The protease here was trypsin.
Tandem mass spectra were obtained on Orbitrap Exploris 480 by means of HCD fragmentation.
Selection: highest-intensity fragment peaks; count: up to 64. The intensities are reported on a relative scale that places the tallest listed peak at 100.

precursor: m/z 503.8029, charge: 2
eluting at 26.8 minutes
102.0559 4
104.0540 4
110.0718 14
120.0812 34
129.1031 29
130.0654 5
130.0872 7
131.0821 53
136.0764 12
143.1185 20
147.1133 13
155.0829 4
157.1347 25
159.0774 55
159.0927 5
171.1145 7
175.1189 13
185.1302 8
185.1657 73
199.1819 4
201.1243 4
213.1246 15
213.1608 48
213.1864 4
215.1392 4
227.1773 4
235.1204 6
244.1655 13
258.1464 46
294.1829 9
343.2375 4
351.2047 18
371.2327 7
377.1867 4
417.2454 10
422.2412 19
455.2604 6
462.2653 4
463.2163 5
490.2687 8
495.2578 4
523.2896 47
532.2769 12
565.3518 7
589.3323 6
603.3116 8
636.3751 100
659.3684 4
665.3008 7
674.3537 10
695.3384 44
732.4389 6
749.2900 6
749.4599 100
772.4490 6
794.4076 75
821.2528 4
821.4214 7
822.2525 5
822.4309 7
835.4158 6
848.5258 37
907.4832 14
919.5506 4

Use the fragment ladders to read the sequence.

Precursor m/z = 503.8029, charge = 2+, neutral mass = 1005.591 Da.

y ladder from the C-terminus, baseline water + proton = 19.018:
y1 147.1133: +128.0955 = K
y2 294.1829: +147.0696 = F
y3 351.2047: +57.0218 = G
y4 422.2412: +71.0365 = A
y5 523.2896: +101.0484 = T
y6 636.3751: +113.0855 = L/I
y7 749.4599: +113.0848 = L/I
y8 848.5258: +99.0659 = V
Beyond the last y ion, up to the whole peptide (MH+): 158.07 = possibly A + S, or G + T

b ladder from the N-terminus, baseline proton = 1.007:
b2 159.0774: +158.0701 = possibly A + S, or G + T
b3 258.1464: +99.0690 = V
b4 371.2327: +113.0863 = L/I

What the steps support is [158.0701]VLLTAGFK; they leave the rest open. L is written for L/I.

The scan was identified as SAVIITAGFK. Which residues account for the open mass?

158.0701 = SA (calculated 158.069)
Calculated mass 1005.586 Da; observed 1005.591 Da.

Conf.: firm
Peak labels:
ion	m/z
immonium F	120.08
y1-H2O	129.10
y1-NH3	130.09
a2	131.08
AV-CO internal	143.12
y1	147.11
b2	159.08
AV internal	171.11
VI-CO internal	185.17
II-CO internal	199.18
VI internal	213.16
IT internal	215.14
II internal	227.18
b3	258.15
y2	294.18
a4	343.24
y3	351.20
b4	371.23
TAGF internal	377.19
y4	422.24
y5	523.29
y6	636.38
y7-NH3	732.44
y7	749.46
y8	848.53
Probable second peptide in the scan: ALFAEVAER, 2+, precursor 503.27. Ions: y1 175.12, b2 185.13, b5 532.28, y5 603.31, y6 674.35, y7 821.42